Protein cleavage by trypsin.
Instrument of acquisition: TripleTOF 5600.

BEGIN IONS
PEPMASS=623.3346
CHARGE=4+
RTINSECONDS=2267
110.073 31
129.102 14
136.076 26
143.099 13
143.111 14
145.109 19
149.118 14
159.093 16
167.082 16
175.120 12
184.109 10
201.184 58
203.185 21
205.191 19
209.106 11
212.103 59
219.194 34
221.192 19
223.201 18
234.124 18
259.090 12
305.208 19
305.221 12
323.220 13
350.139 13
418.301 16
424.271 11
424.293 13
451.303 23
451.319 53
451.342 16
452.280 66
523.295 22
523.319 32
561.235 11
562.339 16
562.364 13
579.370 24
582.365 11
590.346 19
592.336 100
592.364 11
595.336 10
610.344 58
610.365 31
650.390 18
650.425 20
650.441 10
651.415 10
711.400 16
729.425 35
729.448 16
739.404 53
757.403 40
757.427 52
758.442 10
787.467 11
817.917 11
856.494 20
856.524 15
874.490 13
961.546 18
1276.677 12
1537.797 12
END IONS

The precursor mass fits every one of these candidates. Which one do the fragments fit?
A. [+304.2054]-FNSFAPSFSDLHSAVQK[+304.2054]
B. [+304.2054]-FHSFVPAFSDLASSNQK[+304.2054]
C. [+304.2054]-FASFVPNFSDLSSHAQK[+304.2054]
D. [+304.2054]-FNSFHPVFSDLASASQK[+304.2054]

C - [+304.2054]-FASFVPNFSDLSSHAQK[+304.2054]. Matched b and y ions stand at 3 for A, 3 for B, 15 for C and 3 for D.

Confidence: almost certain
What each peak is: 451.32: y1, 579.37: y2, 650.43: y3, 787.47: y4, 874.49: y5, 961.55: y6, 595.34: y8++, 1276.68: y9, 1537.80: y11, 817.92: y12++, 452.28: b1, 523.32: b2, 610.34: b3, 757.43: b4, 856.49: b5, 592.34: b3-H2O, 739.40: b4-H2O, 424.29: a1, 582.37: a3, 729.43: a4, 184.11: internal PN-CO, 212.10: internal PN, 110.07: immonium H